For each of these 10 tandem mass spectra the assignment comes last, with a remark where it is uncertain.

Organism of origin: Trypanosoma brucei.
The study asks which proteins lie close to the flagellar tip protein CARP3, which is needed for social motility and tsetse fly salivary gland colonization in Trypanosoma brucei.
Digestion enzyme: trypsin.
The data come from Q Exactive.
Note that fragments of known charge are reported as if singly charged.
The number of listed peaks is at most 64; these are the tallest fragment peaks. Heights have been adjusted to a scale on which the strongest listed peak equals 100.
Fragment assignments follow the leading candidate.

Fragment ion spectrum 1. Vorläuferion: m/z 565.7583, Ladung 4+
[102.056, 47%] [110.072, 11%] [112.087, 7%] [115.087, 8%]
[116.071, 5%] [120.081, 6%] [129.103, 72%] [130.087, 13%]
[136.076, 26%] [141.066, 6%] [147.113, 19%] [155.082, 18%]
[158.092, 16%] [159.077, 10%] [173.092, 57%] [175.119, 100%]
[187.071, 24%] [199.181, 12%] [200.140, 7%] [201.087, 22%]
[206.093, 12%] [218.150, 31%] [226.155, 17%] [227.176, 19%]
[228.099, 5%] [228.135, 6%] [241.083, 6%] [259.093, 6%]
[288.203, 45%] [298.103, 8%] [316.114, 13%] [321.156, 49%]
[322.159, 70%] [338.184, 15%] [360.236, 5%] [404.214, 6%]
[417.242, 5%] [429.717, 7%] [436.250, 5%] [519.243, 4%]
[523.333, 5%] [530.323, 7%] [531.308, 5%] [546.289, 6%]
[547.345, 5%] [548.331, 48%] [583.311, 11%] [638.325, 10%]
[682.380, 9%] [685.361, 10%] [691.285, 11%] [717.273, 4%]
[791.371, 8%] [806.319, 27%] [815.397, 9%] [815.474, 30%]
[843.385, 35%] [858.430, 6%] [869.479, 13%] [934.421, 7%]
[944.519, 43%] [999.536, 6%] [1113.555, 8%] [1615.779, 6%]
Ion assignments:
y1-H2O 129.103
a2 173.092
imm. E 102.056
y2 218.150
y8 806.319
b2 201.087
y1 147.113
y1-NH3 130.087
y7 691.285
y9 934.421
y2-H2O 200.140
y4 404.214
y15 1615.779
y5 519.243
Candidates, best first: {"AEEGEEPKVEEVKDGDDADAK": "fairly confident"}
Modified residues: none
Formula: C92H146N24O42
Error: +0.6 ppm
Cleavages seen: 9 of 20
Precursor neutral mass: 2259.004 Da

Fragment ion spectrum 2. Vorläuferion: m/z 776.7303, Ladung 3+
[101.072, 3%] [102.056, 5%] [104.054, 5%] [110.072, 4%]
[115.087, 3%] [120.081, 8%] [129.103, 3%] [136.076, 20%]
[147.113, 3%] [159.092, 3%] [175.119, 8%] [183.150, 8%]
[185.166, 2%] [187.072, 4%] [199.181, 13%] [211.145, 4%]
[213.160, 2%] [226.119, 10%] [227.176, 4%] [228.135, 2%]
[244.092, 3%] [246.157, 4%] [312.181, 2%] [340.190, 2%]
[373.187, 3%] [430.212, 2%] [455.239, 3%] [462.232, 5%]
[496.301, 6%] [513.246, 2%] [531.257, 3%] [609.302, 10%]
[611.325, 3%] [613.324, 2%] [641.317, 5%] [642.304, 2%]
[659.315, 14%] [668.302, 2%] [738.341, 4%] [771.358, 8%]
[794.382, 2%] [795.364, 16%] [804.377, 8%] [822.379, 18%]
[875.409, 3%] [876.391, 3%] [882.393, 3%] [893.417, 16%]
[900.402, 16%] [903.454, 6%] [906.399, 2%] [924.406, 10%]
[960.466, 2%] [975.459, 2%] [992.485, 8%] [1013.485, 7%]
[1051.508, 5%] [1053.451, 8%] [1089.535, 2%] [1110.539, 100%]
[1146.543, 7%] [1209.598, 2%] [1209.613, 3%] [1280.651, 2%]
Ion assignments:
y9 1110.539
imm. Y 136.076
y7 900.402
internal PQFGTQ 659.315
a2 199.181
internal PQ 226.119
internal IP-CO 183.150
imm. F 120.081
y6 771.358
y1 175.119
y8 1013.485
y4 496.301
imm. E 102.056
y18^2 1051.508
internal QYAV 462.232
imm. H 110.072
b2 227.176
internal DA 187.072
internal IP 211.145
internal PQF 373.187
y7-H2O 882.393
y5 611.325
internal PQFGT 531.257
imm. Q 101.072
y10 1209.598
y2 312.181
y11 1280.651
internal PQFG 430.212
internal PIE 340.190
Candidates, best first: {"IIPQFGTQYAVPIEC[Carbamidomethyl]DALHR": "confident"}
Modified residues: carbamidomethylation on C15
Formula: C105H162N28O30S
Error: -1.8 ppm
Cleavages seen: 11 of 19
Precursor neutral mass: 2327.169 Da

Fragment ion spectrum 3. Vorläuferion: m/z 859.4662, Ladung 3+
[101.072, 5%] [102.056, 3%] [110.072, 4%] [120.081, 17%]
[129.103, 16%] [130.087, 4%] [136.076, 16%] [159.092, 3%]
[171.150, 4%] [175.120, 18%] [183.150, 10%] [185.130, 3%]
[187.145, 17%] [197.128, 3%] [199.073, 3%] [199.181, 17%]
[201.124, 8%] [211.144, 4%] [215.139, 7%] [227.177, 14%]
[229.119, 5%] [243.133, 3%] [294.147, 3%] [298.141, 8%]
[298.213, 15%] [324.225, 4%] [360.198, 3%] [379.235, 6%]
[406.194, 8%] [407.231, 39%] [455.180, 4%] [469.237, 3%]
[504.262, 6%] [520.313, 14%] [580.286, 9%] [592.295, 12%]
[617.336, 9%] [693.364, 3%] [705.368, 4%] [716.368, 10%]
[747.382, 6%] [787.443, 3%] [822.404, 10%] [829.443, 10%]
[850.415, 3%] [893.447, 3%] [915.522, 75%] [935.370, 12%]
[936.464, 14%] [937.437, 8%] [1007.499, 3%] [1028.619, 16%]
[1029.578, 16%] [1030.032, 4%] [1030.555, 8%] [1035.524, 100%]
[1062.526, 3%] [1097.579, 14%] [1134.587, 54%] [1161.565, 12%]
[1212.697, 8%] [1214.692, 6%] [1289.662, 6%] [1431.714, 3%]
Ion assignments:
b10 1035.524
y9 915.522
b11 1134.587
internal LL-CO 199.181
y1-H2O 129.103
y10 1028.619
internal VVV 298.213
b9 936.464
internal LL 227.177
y6 592.295
internal LP-CO 183.150
b8 822.404
b14-H2O^2 716.368
b6 580.286
b12^2 617.336
internal LS 201.124
y4 406.194
internal LE-CO 215.139
y12 1214.692
imm. Q 101.072
internal VE 229.119
y1-NH3 130.087
y7 705.368
imm. H 110.072
internal LP 211.144
imm. E 102.056
b14-H2O 1431.714
internal LE 243.133
b7 693.364
Candidates, best first: {"HGSGQLLENVVVESVLPLLSVGSDK": "confident"}
Modified residues: none
Formula: C113H190N30O38
Error: -3.5 ppm
Cleavages seen: 13 of 24
Precursor neutral mass: 2575.377 Da

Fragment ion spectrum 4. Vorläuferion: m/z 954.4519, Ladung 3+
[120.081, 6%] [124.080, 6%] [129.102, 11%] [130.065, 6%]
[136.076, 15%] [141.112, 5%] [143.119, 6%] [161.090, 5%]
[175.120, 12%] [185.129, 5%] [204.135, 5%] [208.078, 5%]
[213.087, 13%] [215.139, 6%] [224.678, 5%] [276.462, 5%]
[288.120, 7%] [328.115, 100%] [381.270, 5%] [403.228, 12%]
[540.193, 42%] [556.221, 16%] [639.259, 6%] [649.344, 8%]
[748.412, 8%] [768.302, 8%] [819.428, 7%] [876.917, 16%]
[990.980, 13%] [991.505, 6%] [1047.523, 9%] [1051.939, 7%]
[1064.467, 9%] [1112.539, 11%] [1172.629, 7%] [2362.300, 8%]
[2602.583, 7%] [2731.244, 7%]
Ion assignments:
internal PDD 328.115
b5 540.193
y16^2 876.917
internal PDDVE 556.221
y18^2 990.980
b2 213.087
y4 403.228
y1-H2O 129.102
y19^2 1047.523
y6 649.344
b7 768.302
y7 748.412
y11-NH3 1172.629
y8 819.428
imm. F 120.081
b6 639.259
y2 204.135
Candidates, best first: {"[Gln->pyro-Glu]-QTPDDVEIVEGEFDDKEIAVVM[Oxidation]AQGK": "fairly confident"}
Modified residues: cyclisation to pyroglutamate on the N-terminus and oxidation on M22
Formula: C123H193N29O47S
Error: +0.5 ppm
Cleavages seen: 11 of 25
Precursor neutral mass: 2860.334 Da

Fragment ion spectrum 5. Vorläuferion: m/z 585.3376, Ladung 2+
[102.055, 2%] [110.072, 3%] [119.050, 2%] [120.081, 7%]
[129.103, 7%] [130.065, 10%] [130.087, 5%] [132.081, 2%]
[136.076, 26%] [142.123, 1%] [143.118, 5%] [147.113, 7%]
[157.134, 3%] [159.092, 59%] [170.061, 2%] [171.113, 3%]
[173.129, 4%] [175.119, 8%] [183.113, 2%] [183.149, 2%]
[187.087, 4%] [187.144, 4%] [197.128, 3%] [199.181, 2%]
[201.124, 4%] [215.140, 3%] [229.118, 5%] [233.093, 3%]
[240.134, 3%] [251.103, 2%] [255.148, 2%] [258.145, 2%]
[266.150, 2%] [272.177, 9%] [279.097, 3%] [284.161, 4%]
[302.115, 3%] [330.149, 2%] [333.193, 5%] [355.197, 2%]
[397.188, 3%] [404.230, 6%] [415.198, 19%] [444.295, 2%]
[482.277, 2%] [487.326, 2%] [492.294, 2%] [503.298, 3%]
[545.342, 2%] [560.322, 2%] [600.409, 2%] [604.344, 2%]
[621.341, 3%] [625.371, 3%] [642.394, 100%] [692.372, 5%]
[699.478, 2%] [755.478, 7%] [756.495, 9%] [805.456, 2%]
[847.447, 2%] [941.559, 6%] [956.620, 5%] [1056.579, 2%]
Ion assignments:
y6 642.394
imm. W 159.092
b3 415.198
y1 175.119
y7 755.478
y8 941.559
b2 229.118
a2 201.124
b3-H2O 397.188
internal DW 302.115
y6-NH3 625.371
internal TGV-H2O 240.134
internal PTGV 355.197
internal TGV 258.145
y5 545.342
y9 1056.579
y4 444.295
Candidates, best first: {"LDWIPTGVLR": "confident"}
Modified residues: none
Formula: C55H88N14O14
Error: +0.2 ppm
Cleavages seen: 7 of 9
Precursor neutral mass: 1168.661 Da

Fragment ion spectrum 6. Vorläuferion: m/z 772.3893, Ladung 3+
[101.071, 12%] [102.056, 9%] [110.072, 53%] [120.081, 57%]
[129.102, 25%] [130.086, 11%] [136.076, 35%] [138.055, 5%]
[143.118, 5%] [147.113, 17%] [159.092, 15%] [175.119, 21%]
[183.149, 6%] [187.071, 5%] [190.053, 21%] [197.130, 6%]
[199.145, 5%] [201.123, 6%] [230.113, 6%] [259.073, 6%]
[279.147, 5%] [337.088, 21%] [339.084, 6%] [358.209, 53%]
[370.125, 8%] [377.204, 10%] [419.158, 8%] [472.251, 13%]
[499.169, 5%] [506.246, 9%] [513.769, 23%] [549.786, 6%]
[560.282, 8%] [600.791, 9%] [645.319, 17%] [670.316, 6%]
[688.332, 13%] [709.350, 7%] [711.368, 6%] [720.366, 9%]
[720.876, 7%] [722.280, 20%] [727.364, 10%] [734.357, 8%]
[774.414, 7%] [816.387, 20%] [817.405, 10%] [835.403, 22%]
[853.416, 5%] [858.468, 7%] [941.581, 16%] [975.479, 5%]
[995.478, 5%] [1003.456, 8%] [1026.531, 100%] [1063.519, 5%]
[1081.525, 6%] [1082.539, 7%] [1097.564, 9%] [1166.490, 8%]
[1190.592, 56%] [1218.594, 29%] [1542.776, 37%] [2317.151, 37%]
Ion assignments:
y8 1026.531
a11 1190.592
imm. H 110.072
imm. Y 136.076
b11 1218.594
y8^2 513.769
y1 175.119
y6 816.387
b12^2 645.319
y5 688.332
imm. Q 101.071
imm. E 102.056
y9 1097.564
b11-H2O^2 600.791
y4 560.282
b7 774.414
y5-H2O 670.316
b10 1081.525
a2 197.130
b10-H2O 1063.519
Candidates, best first: {"[Gln->pyro-Glu]-QILADHLYGSHAPLQQQQER": "fairly confident"}
Modified residues: cyclisation to pyroglutamate on the N-terminus
Formula: C101H155N31O32
Error: +0.3 ppm
Cleavages seen: 8 of 19
Precursor neutral mass: 2314.146 Da

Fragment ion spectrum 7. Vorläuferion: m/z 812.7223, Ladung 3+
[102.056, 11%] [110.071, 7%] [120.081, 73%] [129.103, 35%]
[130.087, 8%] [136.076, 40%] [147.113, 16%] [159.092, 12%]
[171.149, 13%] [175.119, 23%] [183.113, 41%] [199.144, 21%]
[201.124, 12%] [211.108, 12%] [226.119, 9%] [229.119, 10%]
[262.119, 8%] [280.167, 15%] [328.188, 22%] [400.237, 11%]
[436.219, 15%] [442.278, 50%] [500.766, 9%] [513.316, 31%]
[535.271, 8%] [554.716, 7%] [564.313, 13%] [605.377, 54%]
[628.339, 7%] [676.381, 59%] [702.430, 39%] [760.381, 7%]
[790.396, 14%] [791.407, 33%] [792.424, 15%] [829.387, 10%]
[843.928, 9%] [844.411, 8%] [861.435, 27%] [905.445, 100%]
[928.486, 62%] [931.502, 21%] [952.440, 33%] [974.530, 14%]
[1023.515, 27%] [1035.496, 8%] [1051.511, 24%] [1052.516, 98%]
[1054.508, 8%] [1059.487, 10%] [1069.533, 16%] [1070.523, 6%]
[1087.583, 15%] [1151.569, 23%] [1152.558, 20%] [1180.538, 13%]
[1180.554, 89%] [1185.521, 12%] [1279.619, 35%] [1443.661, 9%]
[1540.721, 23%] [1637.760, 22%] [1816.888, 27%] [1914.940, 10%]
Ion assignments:
y1-H2O 129.103
y8 861.435
y21-NH3^2 1051.511
y1 147.113
y7 790.396
y9 974.530
imm. E 102.056
y1-NH3 130.087
y8-NH3 844.411
Candidates, best first: {"TTDC[Carbamidomethyl]SQVSDGGAAVILASEEGLQK": "tentative"}
Precursor neutral mass: 2435.145 Da

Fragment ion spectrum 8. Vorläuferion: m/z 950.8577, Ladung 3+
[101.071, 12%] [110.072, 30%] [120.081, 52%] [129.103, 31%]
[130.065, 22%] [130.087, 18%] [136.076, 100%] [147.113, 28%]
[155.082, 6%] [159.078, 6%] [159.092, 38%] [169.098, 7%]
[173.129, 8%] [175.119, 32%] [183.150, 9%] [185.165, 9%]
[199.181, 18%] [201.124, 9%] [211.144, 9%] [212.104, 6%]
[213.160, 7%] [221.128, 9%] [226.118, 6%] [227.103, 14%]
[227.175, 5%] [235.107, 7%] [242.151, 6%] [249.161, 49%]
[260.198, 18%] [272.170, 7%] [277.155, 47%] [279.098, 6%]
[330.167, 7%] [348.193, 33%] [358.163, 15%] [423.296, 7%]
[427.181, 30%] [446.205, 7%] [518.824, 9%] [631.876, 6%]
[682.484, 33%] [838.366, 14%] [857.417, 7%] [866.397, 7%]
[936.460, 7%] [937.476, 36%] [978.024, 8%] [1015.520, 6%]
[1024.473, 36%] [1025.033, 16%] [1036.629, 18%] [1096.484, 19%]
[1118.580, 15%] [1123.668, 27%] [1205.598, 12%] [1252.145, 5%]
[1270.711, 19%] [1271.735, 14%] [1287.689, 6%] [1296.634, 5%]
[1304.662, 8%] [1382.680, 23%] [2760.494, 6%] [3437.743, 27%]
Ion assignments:
imm. Y 136.076
imm. F 120.081
a2 249.161
b2 277.155
b8 937.476
y6 682.484
b3 348.193
y1-H2O 129.103
y1 147.113
y10 1123.668
b12 1382.680
y1-NH3 130.087
internal LI-CO 199.181
y9 1036.629
y2 260.198
internal PE 227.103
imm. Q 101.071
internal PL-CO 183.150
internal PL 211.144
internal IV-CO 185.165
y9^2 518.824
internal YA 235.107
internal PLIV 423.296
internal PGYQ 446.205
internal IV 213.160
internal QP 226.118
y23^2 1287.689
internal PG 155.082
internal LI 227.175
Candidates, best first: {"LYAFANTRPGYQVVFSPEQPLIVLK": "fairly confident"}
Modified residues: none
Formula: C136H208N32O35
Error: +1.2 ppm
Cleavages seen: 9 of 24
Precursor neutral mass: 2849.551 Da

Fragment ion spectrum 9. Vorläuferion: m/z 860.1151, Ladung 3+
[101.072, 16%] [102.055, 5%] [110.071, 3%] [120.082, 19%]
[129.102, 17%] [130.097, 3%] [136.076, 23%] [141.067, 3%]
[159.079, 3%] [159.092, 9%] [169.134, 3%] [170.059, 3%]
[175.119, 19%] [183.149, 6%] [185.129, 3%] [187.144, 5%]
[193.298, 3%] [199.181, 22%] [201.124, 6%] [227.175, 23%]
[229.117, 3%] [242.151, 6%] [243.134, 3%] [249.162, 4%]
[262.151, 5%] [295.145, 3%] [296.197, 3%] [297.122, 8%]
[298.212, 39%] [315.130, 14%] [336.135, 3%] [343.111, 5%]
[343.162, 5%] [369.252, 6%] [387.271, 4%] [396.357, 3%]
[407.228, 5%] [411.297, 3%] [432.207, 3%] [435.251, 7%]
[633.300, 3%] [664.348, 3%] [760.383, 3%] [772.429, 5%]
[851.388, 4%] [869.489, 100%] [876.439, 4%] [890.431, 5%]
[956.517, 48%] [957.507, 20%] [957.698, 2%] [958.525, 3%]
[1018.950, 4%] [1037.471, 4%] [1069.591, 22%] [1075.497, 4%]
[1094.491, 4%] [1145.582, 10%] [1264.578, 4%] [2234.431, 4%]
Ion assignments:
y8 869.489
y9 956.517
y10 1069.591
imm. F 120.082
y1 175.119
imm. Q 101.072
b3 315.130
b3-H2O 297.122
y8^2 435.251
internal SL 201.124
internal QL 242.151
y7 772.429
a1 102.055
y3 387.271
b10-H2O 1094.491
internal FF 295.145
a2 159.079
Candidates, best first: {"EGQFFATLMSLGVQLSPAQADVLR": "fairly confident"}
Modified residues: none
Formula: C115H184N30O35S
Error: -1.0 ppm
Cleavages seen: 7 of 23
Precursor neutral mass: 2577.323 Da

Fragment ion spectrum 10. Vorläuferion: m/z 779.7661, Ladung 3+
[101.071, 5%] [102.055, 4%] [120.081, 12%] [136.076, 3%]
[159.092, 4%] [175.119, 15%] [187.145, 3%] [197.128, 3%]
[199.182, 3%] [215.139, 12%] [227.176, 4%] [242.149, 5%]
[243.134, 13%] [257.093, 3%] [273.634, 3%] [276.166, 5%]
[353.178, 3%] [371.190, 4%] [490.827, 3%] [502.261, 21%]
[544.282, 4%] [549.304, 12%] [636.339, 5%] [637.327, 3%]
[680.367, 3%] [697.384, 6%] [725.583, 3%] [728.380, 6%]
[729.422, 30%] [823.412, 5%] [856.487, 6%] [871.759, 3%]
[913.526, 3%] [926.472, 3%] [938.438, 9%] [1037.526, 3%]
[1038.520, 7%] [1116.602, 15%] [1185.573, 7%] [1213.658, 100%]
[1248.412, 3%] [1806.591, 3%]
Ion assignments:
y11 1213.658
y4 502.261
y1 175.119
y10 1116.602
y8 856.487
b6 697.384
imm. Q 101.071
b2 242.149
y2 276.166
imm. E 102.055
internal LL 227.176
internal LL-CO 199.182
imm. Y 136.076
Candidates, best first: {"LQVENLLNLSPPYGALIPETR": "fairly confident"}
Modified residues: none
Formula: C106H173N27O32
Error: +1.1 ppm
Cleavages seen: 8 of 20
Precursor neutral mass: 2336.276 Da